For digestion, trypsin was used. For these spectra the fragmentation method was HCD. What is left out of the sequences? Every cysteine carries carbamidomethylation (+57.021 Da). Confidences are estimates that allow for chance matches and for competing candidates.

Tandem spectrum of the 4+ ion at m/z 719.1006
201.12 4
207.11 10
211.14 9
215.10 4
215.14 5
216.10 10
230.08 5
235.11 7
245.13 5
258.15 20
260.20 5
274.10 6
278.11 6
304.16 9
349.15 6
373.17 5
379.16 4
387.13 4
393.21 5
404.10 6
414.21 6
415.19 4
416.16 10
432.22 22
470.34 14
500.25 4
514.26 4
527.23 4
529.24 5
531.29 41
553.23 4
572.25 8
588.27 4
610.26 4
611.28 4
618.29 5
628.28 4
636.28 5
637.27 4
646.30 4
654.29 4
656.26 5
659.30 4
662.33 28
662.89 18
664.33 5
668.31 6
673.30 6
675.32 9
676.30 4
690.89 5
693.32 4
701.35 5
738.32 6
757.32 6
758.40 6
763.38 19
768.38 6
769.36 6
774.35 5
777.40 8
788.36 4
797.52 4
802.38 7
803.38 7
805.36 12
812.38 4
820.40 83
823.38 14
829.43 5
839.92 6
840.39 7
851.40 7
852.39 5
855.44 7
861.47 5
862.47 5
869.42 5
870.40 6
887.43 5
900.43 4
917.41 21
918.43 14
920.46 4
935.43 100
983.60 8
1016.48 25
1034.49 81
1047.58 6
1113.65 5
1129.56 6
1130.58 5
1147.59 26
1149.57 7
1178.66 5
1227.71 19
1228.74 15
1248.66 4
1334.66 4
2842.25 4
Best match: SVAYNTGFLTTGVDNWLVDGTMVQER (prob. 90%)
Mods: none
Elemental formula: C126H193N33O42S
Monoisotopic mass: 2872.3702 Da
Precursor error: +1.1 ppm
Share of listed intensity explained: 61%
Bond coverage: 12 of 25
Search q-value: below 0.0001
Neutral mass: 2872.373 Da
Residues whose order the peaks leave open: S1-A3, Y4-G7, L9-W16, E25-R26
Peak annotations: internal-AY-CO 207.11; internal-VD 215.10; internal-LT 215.14; internal-NT 216.10; internal-DN 230.08; internal-AY 235.11; b3 258.15; internal-DGT 274.10; internal-YN 278.11; y2 304.16; internal-AYN 349.15; internal-TGVD 373.17; internal-YNT 379.16; y3-H2O 414.21; y3-NH3 415.19; internal-DNW 416.16; y3 432.22; y4-NH3 514.26; internal-DNWL 529.24; y4 531.29; b6-H2O 618.29; y5 662.33; b7-H2O 675.32; b7 693.32; y6 763.38; y7-H2O 802.38; y7-H2O M+1 803.38; y7 820.40; b8 840.39; y15-NH3(2+) 851.40; y8-H2O 917.41; y8 935.43; y9-H2O 1016.48; y9 1034.49; y10-H2O 1129.56; y10 1147.59